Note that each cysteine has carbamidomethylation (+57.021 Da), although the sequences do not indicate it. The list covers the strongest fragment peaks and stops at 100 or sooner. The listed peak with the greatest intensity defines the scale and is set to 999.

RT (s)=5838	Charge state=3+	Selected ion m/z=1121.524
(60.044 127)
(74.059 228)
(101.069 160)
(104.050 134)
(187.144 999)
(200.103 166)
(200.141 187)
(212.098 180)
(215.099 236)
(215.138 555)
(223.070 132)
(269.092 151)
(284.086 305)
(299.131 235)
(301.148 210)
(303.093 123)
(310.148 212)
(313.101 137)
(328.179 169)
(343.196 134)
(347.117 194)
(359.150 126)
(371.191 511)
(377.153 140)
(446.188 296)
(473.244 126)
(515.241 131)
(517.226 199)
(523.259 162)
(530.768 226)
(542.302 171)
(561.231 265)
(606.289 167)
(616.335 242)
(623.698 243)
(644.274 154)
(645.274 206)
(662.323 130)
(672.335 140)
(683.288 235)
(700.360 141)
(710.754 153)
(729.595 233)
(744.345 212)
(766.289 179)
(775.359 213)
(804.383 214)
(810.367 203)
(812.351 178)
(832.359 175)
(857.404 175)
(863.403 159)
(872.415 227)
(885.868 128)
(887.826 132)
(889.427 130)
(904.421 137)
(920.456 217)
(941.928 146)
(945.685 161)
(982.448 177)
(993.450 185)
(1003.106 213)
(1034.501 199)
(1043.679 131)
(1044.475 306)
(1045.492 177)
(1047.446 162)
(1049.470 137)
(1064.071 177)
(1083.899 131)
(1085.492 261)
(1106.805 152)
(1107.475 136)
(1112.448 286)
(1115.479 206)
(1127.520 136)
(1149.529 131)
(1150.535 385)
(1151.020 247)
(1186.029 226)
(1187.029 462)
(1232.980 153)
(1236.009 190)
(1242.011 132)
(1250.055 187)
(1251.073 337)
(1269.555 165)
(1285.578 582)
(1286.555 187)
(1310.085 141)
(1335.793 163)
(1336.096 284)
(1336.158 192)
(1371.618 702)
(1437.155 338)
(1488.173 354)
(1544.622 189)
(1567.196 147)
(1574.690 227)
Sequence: TISSTMATAQAMDNYIERPTMSNWMGEIGR
Confidence: high
Calculated mass: 3361.5200 Da
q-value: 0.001
From protein: NAD-dependent epimerase/dehydratase family protein (kefC, I3R641)
Protein positions: 531-560
Taxon: Haloferax mediterranei
Observed mass: 3361.550 Da
Order not fixed by the main ion series: T1-I2, S3-T5, A11-M21, S22-W24, M25-R30
Interpreted peaks:
60.044,imm S
74.059,a1
101.069,imm Q
104.050,imm M
187.144,a2
215.138,b2
301.148,int TAQ
371.191,b4-H2O
662.323,y6
775.359,b8-H2O
1045.492,b11-H2O
1049.470,y9
1186.029,y20++
1250.055,y21++
1285.578,y22++
1336.096,y23++
1371.618,y24++
1437.155,y25++
1574.690,y28++

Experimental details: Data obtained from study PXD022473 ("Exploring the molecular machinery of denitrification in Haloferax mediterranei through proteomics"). The sample originates from Haloferax mediterranei ATCC 33500. Membrane pellet solubilised with Triton X-100, enriched by DEAE-Sepharose then Q-Sepharose; TCA precipitation, reduction, alkylation, trypsin in-solution digestion, C18 desalting; Agilent 1290 LC with AdvanceBio peptide mapping column, 6550 QTOF, positive ESI, Auto MS/MS top 20. The sample: strain: R-4 (ATCC 33500); material: membrane fraction (detergent micelles); genotype: wild type; treatment: anaerobic with 50 mM nitrate (denitrifying); time: 6 days anaerobic incubation; medium: 20% salt water with 0.5% yeast extract; extract: Triton X-100 solubilised membrane proteins; method: reversed-phase peptide LC, positive ESI QTOF, Auto MS/MS. Enzymatic digestion was performed using trypsin. Fragmentation used: CID.